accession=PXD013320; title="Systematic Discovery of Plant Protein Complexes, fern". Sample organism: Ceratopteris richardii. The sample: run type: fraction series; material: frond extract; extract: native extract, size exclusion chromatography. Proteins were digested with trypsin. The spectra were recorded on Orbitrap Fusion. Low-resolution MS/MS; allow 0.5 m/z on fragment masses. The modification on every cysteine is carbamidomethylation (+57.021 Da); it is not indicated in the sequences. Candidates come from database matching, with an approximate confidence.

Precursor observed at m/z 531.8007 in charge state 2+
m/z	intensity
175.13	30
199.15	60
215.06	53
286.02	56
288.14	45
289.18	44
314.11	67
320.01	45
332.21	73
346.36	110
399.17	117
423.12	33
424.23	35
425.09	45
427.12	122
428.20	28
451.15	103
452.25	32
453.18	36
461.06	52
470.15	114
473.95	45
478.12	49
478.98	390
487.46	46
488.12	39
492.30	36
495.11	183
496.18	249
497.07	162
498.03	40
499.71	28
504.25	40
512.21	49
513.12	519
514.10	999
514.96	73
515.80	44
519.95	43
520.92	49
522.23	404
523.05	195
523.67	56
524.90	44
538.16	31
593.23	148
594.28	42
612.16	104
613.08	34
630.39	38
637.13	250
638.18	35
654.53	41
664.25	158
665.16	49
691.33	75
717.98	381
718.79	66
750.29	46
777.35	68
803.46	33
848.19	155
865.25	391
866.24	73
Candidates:
1. DVALAAAYLR (99%)
Formula: C48H79N13O14; Calculated mass: 1061.5869 Da; Mass error: -0.1 ppm; Intensity explained: 21%; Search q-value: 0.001; Measured neutral mass: 1061.587 Da; Order not shown by the fragments: D1-V2
Fragment assignments: {"522.23": "y4", "664.25": "y6", "593.23": "y5", "399.17": "b4", "470.15": "b5", "612.16": "b7", "451.15": "y3", "777.35": "y7", "286.02": "b3", "215.06": "b2", "665.16": "y6 M+1", "288.14": "y2", "504.25": "y4-H2O", "613.08": "b7 M+1", "175.13": "y1"}